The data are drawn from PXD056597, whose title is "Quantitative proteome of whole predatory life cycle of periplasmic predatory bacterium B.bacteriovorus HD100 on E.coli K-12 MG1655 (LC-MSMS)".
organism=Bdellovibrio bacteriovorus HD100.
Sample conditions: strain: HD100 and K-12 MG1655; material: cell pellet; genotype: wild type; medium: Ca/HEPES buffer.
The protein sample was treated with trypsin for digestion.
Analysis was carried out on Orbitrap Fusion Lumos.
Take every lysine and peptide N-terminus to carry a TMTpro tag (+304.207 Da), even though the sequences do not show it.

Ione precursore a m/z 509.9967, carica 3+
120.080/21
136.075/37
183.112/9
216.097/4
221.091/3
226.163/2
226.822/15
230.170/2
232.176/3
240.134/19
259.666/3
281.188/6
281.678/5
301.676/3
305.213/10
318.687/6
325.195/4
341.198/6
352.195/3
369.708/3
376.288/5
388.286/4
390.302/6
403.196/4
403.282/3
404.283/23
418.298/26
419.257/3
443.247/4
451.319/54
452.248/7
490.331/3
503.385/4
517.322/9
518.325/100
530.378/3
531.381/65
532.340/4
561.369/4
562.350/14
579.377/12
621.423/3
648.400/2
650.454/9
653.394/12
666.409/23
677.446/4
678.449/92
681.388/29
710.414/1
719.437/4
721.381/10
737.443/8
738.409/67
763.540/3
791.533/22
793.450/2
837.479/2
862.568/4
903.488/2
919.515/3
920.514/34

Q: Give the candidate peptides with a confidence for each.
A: LIFLASQK
Confidence: 99%
Next best: n/a

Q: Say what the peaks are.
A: imm F 120.08, internal SQ 216.10, y1 2+ 226.16, y2-NH3 2+ 281.68, intact tag 305.21, y3-NH3 2+ 325.20, a1 390.30, b1 418.30, y1 451.32, a2 503.39, b2 531.38, y2-H2O 561.37, y2-NH3 562.35, y2 579.38, y3-H2O 648.40, a3 650.45, y3 666.41, b3 678.45, y4-H2O 719.44, y4 737.44, a4 763.54, b4 791.53, b5 862.57